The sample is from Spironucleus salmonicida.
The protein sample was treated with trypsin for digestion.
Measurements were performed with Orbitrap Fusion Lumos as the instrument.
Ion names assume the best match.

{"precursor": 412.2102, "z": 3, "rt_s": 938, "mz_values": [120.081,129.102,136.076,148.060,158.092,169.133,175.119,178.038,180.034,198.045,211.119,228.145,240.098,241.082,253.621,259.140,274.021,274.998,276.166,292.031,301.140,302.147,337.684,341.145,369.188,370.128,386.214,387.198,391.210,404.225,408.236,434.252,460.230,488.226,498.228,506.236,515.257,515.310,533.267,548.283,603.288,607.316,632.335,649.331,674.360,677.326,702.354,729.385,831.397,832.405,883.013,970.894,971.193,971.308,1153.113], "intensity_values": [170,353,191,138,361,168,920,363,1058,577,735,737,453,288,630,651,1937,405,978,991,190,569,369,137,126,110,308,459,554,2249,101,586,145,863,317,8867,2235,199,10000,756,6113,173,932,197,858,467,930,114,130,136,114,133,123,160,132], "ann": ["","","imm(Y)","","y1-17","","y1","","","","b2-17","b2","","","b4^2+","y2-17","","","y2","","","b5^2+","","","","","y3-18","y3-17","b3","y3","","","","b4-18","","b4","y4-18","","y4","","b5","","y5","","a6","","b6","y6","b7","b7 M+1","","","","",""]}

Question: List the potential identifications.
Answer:
1. ARYDPVEQTR (near certain, 99%)

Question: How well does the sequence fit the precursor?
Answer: Error in ppm: -1.2 (calculated m/z 412.2107).

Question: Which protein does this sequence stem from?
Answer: Elongator complex protein 3 (SS50377_10392, V6LX38), residues 125 to 134.